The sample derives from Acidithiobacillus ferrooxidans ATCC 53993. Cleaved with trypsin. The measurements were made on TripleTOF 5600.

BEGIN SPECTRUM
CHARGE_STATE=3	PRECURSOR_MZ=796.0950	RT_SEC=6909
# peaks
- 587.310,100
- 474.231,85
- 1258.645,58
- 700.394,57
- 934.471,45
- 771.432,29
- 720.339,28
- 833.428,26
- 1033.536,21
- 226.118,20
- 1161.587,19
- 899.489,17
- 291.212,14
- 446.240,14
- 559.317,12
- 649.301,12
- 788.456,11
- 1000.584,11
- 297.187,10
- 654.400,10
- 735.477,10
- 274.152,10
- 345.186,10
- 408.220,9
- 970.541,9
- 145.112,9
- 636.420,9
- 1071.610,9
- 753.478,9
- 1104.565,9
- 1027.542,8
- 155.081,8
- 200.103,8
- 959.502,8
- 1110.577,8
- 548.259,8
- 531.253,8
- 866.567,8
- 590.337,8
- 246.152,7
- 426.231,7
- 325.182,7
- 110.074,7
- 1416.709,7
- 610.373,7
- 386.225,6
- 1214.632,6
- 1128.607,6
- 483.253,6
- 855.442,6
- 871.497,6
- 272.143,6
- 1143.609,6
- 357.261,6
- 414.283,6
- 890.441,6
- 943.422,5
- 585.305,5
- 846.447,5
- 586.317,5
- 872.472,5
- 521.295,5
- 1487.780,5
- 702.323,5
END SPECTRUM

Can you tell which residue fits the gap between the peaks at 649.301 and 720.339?
Here the gap is 71.038, a match for alanine (A) with its residue mass of 71.037.

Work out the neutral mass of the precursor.
2385.263 Da = 3 × (m/z − 1.00728).

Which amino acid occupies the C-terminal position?
Arginine, R.

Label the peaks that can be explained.
155.081,int PG
200.103,int AQ
226.118,int PGA
246.152,a1
274.152,b1
325.182,int PGAV
345.186,b2
426.231,int PGAVT
446.240,a3
474.231,b3
548.259,y5
559.317,a4
587.310,b4
649.301,y6
700.394,b5
702.323,y7-18
720.339,y7
771.432,b6
833.428,y8
871.497,a7
899.489,b7
934.471,y9
970.541,b8
1027.542,b9
1033.536,y10
1104.565,y11
1110.577,b10-18
1128.607,b10
1161.587,y12
1258.645,y13
1416.709,y15
1487.780,y16

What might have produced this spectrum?
- (itraq4)-EAEIIAQAGTPGAVTIATNMAGR (confidence 90%)